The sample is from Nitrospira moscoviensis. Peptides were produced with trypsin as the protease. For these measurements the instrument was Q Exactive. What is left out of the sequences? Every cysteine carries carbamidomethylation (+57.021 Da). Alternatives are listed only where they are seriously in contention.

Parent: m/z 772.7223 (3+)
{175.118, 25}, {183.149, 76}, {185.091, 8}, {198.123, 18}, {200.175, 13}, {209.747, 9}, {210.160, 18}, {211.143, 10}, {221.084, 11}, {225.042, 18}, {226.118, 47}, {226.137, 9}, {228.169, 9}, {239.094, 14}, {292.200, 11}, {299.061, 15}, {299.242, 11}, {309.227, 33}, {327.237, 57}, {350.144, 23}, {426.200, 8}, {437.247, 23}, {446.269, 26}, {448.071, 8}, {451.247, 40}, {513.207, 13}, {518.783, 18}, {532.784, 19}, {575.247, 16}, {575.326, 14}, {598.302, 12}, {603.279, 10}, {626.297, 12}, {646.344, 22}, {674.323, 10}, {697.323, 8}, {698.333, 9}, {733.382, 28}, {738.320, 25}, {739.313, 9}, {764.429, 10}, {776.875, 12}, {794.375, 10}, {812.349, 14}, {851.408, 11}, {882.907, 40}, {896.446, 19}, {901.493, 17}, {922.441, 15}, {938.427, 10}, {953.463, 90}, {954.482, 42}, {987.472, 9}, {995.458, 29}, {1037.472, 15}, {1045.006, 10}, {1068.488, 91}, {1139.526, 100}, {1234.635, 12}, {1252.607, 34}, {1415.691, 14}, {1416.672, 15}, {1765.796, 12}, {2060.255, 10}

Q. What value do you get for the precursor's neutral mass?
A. M = (m/z − 1.00728) × 3 = 2315.145 Da.

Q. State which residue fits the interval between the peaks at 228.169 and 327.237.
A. Observed 99.068, residue mass 99.068, matched to valine (V).

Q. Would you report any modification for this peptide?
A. Yes, it bears deamidation on N12.

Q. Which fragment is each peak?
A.
175.118  y1 +R
446.269  y4 +VAT
646.344  y6 +AE
733.382  y7 +S
896.446  y8 +Y
953.463  y9 +G
1068.488  y10 +N(+0.98)
1139.526  y11 +A
1252.607  y12 +L
1415.691  y13 +Y
776.875  y14^2 +H
882.907  y16^2 +PD
995.458  y18^2 +PQ
1045.006  y19^2 +V
228.169  b2 +KV
327.237  b3 +V
764.429  b7
901.493  b8 +H
451.247  b8^2
532.784  b9^2 +Y
938.427  y17-NH3^2
210.160  b2-H2O
211.143  b2-NH3
309.227  b3-H2O
200.175  a2
299.242  a3
198.123  int(PQ-CO)
226.118  int(PQ)
350.144  int(PDH)
513.207  int(PDHY)
697.323  int(PDHYLA)
738.320  int(PQPDHY)

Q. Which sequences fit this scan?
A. KVVPQPDHYLAN(+0.98)GYSAEVATR [0.99]